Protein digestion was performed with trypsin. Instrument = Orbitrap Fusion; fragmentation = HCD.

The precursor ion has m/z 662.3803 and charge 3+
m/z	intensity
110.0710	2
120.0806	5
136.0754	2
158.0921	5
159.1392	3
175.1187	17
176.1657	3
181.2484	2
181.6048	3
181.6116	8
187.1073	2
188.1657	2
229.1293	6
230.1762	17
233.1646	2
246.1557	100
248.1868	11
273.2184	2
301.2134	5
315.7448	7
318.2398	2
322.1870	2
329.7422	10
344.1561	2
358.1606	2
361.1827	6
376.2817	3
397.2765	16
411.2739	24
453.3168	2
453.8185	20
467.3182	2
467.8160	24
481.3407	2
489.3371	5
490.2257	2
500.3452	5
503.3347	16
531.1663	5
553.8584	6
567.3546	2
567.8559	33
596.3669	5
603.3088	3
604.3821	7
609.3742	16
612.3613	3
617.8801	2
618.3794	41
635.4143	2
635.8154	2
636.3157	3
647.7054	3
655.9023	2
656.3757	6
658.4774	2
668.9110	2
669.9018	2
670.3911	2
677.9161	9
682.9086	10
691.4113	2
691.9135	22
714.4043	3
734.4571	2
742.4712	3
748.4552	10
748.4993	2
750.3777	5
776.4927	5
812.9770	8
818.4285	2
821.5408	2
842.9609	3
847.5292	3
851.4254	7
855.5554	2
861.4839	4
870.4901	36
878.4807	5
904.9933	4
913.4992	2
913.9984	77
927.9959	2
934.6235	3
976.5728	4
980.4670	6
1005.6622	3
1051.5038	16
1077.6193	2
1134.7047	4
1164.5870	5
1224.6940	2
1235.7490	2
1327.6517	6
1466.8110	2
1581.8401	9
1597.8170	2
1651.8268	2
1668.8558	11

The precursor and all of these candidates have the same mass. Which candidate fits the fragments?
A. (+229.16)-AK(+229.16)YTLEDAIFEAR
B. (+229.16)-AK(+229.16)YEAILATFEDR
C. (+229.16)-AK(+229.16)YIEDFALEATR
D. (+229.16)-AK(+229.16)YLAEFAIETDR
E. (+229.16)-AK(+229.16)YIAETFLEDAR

E

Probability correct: 99%
Labelled peaks: {"175.1187": "y1+", "246.1557": "y2+", "361.1827": "y3+", "490.2257": "y4+", "603.3088": "y5+", "750.3777": "y6+", "851.4254": "y7+", "980.4670": "y8+", "1051.5038": "y9+", "1164.5870": "y10+", "1327.6517": "y11+", "842.9609": "y12++", "301.2134": "b1+", "658.4774": "b2+", "329.7422": "b2++", "821.5408": "b3+", "411.2739": "b3++", "934.6235": "b4+", "467.8160": "b4++", "1005.6622": "b5+", "503.3347": "b5++", "1134.7047": "b6+", "567.8559": "b6++", "1235.7490": "b7+", "618.3794": "b7++", "691.9135": "b8++", "748.4552": "b9++", "812.9770": "b10++", "870.4901": "b11++", "158.0921": "y1-NH3+", "229.1293": "y2-NH3+", "344.1561": "y3-NH3+", "609.3742": "b7-H2O++", "682.9086": "b8-H2O++", "861.4839": "b11-H2O++", "273.2184": "a1+", "656.3757": "precursor-H2O+++", "358.1606": "LED internal", "120.0806": "immonium F", "136.0754": "immonium Y"}